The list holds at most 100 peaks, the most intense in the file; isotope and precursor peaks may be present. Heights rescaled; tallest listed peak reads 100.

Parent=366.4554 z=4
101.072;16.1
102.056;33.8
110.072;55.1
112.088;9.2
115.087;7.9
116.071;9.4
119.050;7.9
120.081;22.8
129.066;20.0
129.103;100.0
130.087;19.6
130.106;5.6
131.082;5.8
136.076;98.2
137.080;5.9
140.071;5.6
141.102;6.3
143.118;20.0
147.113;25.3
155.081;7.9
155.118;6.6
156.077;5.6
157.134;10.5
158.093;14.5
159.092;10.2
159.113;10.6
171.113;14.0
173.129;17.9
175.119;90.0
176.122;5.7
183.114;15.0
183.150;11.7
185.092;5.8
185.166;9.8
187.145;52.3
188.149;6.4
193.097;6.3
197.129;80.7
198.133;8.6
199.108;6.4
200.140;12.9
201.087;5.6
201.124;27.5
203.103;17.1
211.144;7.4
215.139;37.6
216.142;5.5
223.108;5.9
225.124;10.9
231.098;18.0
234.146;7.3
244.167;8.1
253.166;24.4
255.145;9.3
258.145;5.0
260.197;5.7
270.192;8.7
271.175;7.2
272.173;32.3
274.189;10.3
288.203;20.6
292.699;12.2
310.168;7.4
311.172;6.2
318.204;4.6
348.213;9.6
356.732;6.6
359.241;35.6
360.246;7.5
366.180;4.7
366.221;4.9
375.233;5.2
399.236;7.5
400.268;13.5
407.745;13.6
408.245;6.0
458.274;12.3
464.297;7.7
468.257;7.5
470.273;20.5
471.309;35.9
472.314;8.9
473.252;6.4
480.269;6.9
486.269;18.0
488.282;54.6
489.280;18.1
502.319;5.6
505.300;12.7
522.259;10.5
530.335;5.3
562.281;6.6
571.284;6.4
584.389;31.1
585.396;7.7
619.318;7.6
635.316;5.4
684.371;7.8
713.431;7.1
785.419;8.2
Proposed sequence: LRESYTELAKPR
Confidence: near certain
Also possible: none
Calculated mass: 1461.7940 Da
Error: -1.0 ppm
Matched intensity: 33%
Cleavages seen: 10 of 11
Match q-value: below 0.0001
Protein match: eIF-2-alpha kinase activator GCN1 (NCU05803, Q7S5P0)
Residues: 1196-1207
Ions assigned:
102.056: E immonium
112.088: R-NH3 immonium
136.076: Y immonium
137.080: Y immonium isotope
158.093: y1-NH3
175.119: y1
176.122: y1 isotope
253.166: b2-NH3
255.145: y2-NH3
270.192: b2
272.173: y2
292.699: y5++
348.213: y6-H2O++
399.236: b3
400.268: y3
407.745: y7++
408.245: y7++ isotope
458.274: a4
468.257: b4-H2O
471.309: y4
472.314: y4 isotope
480.269: y8-H2O++
486.269: b4
584.389: y5
585.396: y5 isotope
713.431: y6

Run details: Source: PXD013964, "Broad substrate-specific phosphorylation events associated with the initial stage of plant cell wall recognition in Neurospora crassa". This sample is of Neurospora crassa origin. Recorded for this sample: strain: FGSC 2489; genotype: wild type; medium: Vogel's salts, pre-grown on 2% sucrose; treatment: D-xylose; dose: 2 mM; time: 2 minute. Proteins were subjected to digestion with trypsin. Tandem mass spectra were obtained on Q Exactive.